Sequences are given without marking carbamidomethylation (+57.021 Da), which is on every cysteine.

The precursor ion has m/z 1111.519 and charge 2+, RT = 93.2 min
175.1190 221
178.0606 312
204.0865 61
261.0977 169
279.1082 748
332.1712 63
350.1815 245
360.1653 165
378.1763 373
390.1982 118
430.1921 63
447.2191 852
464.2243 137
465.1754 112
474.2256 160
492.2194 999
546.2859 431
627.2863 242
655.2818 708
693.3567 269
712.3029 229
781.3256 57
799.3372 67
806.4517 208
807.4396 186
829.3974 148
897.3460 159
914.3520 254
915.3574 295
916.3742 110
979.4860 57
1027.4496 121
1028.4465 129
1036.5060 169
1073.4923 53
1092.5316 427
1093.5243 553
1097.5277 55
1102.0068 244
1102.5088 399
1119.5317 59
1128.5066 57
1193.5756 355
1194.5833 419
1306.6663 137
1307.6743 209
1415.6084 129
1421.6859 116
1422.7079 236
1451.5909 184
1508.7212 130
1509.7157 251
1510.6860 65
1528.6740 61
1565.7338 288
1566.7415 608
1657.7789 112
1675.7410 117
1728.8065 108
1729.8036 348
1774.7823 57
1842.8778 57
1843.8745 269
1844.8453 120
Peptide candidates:
1. (+42.01)-HTVNYGSDLTGGGDLFVGNEK - very high
PTMs: acetylation on the N-terminus
Elemental formula: C96H144N26O35
Bond coverage: 13 of 20
Species: Homo sapiens
Residues the ladder does not order: H1-V3, G11-D14, N19-K21
Fragment ions: y3+ = 390.1982 | y4-NH3+ = 430.1921 | y4+ = 447.2191 | y5+ = 546.2859 | y6+ = 693.3567 | y7+ = 806.4517 | b8+ = 916.3742 | y11+ = 1092.5316 | prec-H2O++ = 1102.5088 | y12+ = 1193.5756 | y12+ M+1 = 1194.5833 | y13+ = 1306.6663 | y13+ M+1 = 1307.6743 | y14+ = 1421.6859 | y15+ = 1508.7212 | y16+ = 1565.7338 | y17+ = 1728.8065 | y18+ = 1842.8778

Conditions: Sample origin: Homo sapiens. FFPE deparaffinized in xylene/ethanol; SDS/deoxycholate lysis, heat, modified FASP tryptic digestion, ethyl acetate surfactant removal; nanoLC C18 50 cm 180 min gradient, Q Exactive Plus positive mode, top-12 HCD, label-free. The proteins underwent trypsin digestion. The method of fragmentation was HCD.